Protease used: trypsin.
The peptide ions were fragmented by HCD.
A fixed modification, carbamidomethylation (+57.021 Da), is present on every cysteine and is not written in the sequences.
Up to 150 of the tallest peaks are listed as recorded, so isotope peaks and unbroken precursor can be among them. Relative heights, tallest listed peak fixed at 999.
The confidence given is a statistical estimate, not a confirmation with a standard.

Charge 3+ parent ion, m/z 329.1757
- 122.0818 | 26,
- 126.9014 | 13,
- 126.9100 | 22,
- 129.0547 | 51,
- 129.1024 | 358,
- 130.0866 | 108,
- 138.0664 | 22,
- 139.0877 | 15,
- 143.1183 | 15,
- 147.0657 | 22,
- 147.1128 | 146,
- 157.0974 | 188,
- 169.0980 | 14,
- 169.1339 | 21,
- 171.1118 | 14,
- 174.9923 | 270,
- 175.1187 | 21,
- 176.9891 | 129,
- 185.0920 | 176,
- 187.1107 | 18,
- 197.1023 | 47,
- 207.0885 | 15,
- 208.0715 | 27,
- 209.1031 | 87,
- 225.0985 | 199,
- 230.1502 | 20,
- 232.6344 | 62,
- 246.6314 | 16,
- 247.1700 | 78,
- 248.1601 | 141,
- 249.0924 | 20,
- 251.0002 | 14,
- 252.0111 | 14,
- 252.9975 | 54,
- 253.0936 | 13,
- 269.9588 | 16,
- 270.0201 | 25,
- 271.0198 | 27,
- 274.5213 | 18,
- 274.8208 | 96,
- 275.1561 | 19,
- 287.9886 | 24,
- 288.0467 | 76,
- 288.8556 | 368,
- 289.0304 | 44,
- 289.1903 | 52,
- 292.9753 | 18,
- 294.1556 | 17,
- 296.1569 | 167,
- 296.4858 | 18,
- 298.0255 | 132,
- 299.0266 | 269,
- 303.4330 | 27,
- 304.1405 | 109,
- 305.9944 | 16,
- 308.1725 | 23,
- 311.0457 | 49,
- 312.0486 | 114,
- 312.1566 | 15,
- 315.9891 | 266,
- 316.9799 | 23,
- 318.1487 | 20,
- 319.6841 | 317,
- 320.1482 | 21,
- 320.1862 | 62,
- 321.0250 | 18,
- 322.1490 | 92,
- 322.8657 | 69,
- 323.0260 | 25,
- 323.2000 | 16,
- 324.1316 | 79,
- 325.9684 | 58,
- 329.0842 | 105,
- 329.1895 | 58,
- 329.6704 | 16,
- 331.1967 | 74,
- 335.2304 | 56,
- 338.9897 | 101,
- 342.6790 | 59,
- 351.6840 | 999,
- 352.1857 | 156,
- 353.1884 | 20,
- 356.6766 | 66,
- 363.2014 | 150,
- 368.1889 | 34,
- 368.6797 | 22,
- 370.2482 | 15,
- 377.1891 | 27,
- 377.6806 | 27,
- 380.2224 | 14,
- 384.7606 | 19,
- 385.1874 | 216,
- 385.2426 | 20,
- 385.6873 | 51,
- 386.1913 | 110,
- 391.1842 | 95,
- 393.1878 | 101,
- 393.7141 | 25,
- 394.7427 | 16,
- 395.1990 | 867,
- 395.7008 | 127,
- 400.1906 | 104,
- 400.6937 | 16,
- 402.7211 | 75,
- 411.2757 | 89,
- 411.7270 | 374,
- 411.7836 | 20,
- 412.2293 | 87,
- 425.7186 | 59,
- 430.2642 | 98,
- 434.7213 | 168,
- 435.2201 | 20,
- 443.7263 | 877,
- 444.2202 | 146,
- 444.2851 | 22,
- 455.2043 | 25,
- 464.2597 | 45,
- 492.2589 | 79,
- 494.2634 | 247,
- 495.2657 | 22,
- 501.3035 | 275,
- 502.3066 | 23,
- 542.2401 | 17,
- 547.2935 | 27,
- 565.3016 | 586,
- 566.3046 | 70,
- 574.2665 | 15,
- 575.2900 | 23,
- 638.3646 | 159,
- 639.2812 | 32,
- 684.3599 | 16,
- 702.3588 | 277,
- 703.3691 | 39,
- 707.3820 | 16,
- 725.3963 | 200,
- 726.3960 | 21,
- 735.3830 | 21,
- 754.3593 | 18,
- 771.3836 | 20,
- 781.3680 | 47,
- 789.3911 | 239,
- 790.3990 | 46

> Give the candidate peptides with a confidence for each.
VPSHAVM[+15.9949]TK, probability 99%

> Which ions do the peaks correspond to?
| m/z | ion |
|---|---|
| 129.1024 | y1-H2O |
| 130.0866 | y1-NH3 |
| 143.1183 | internal AV-CO |
| 147.1128 | y1 |
| 157.0974 | internal PS-CO |
| 169.1339 | a2 |
| 171.1118 | internal AV |
| 185.0920 | internal PS |
| 197.1023 | internal SH-CO |
| 207.0885 | internal SH-H2O |
| 209.1031 | internal HA |
| 225.0985 | internal SH |
| 230.1502 | y2-H2O |
| 246.6314 | b5++ |
| 248.1601 | y2 |
| 249.0924 | internal M[+15.9949]T |
| 304.1405 | internal PSH-H2O |
| 308.1725 | internal HAV |
| 318.1487 | internal AVM[+15.9949] |
| 319.6841 | y6-CH4SO++ |
| 320.1862 | y6-CH4SO++ 13C |
| 322.1490 | internal PSH |
| 331.1967 | y3-CH4SO |
| 342.6790 | y6-H2O++ |
| 351.6840 | y6++ |
| 352.1857 | y6++ 13C |
| 377.1891 | y3-H2O |
| 393.1878 | internal PSHA |
| 395.1990 | y3 |
| 411.7270 | y8-CH4SO++ |
| 412.2293 | y8-CH4SO++ 13C |
| 430.2642 | y4-CH4SO |
| 434.7213 | y8-H2O++ |
| 435.2201 | y8-H2O++ 13C |
| 443.7263 | y8++ |
| 455.2043 | internal HAVM[+15.9949] |
| 464.2597 | a5 |
| 492.2589 | b5 |
| 494.2634 | y4 |
| 495.2657 | y4 13C |
| 501.3035 | y5-CH4SO |
| 502.3066 | y5-CH4SO 13C |
| 547.2935 | y5-H2O |
| 565.3016 | y5 |
| 566.3046 | y5 13C |
| 638.3646 | y6-CH4SO |
| 702.3588 | y6 |
| 725.3963 | y7-CH4SO |
| 726.3960 | y7-CH4SO 13C |
| 771.3836 | y7-H2O |
| 789.3911 | y7 |
| 790.3990 | y7 13C |